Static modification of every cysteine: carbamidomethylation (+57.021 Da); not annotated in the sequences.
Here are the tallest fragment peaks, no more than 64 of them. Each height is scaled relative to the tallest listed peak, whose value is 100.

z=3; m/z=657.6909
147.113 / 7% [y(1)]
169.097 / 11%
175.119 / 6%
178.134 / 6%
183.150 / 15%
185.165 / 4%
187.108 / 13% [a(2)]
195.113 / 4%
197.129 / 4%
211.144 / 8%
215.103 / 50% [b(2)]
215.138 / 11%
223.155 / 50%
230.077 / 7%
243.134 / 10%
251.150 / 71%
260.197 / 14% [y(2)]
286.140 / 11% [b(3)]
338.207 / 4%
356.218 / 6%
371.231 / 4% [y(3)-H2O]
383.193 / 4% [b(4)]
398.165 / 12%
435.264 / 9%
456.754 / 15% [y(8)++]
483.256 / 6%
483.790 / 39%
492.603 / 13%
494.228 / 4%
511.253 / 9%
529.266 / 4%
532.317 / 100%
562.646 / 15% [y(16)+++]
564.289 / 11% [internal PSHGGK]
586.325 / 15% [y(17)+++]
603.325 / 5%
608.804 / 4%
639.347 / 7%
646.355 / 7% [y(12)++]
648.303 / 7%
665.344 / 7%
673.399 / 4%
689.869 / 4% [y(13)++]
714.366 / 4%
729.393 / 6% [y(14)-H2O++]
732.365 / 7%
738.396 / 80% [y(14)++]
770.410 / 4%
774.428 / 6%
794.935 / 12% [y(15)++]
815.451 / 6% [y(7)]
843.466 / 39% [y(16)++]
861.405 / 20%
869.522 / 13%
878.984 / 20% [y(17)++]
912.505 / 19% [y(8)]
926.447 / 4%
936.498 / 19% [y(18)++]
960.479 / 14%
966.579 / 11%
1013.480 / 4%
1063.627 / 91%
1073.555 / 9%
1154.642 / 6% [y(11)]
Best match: VDAPLPSHGGKPPTEVELK, 0.99
PTMs: none
Bond coverage: 12 of 18
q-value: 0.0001
Protein match: Acetyl-CoA hydrolase (PSYICH_LOCUS1176, A0A9P0CIF1)
Location: 217-235
Measured neutral mass: 1970.051 Da
Residues whose order the peaks leave open: G9-K11, P13-E17

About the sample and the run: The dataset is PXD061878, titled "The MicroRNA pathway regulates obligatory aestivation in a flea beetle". Species sampled: Psylliodes chrysocephalus. Sample conditions: material: whole body, adult females (pool of 4). Digestion enzyme: trypsin. The instrument in this experiment was Q Exactive; ions were fragmented by HCD.